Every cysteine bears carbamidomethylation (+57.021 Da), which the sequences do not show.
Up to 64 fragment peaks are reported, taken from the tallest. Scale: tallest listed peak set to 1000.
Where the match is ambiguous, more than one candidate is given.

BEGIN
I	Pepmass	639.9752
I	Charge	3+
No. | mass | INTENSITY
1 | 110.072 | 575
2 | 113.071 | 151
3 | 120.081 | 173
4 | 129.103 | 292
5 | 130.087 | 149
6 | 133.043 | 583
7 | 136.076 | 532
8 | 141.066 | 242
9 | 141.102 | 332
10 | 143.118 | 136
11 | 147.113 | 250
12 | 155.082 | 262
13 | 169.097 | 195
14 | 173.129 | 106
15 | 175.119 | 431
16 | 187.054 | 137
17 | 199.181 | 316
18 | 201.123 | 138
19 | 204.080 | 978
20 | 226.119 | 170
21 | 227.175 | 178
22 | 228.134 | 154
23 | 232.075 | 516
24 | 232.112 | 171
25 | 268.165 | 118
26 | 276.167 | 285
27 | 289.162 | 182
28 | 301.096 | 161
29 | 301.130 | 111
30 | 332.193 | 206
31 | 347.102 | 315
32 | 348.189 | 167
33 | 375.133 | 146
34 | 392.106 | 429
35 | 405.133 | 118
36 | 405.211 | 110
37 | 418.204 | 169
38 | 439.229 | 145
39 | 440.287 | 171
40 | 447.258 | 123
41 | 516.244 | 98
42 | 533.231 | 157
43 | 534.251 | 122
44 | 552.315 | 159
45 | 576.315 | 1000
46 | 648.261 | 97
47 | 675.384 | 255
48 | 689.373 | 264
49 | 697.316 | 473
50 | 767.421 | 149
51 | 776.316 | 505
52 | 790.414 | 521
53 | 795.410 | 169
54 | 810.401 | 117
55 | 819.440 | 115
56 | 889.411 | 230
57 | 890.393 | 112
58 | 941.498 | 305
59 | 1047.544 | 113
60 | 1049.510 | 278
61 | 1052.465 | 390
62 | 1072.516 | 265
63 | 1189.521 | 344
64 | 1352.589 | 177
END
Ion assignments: 110.072: immonium H, 136.076: immonium Y, 141.102: a2, 169.097: b2, 175.119: y1, 226.119: b3, 268.165: PGI internal, 289.162: y2, 405.211: YLGA internal, 418.204: y3, 533.231: y4, 648.261: y5, 776.316: y7, 1052.465: y9, 1189.521: y10, 1352.589: y11
Possible sequences:
#1 APGIVQYHYLGADDENR | very high
PTMs: none
Monoisotopic mass: 1916.9017 Da
Bond coverage: 11 of 16
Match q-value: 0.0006
Neutral mass: 1916.904 Da

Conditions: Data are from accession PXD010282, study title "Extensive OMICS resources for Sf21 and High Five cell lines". The study's record names Spodoptera frugiperda and Trichoplusia ni. Sample conditions: strain: Sf21; material: cells; extract: tryptic peptides, high pH reversed-phase prefractionated; method: MaxQuant Andromeda peak list, HCD FTMS. Proteolysis was carried out with trypsin. Peaks come from MaxQuant's processed lists, in which most multiply charged fragments are given as 1+.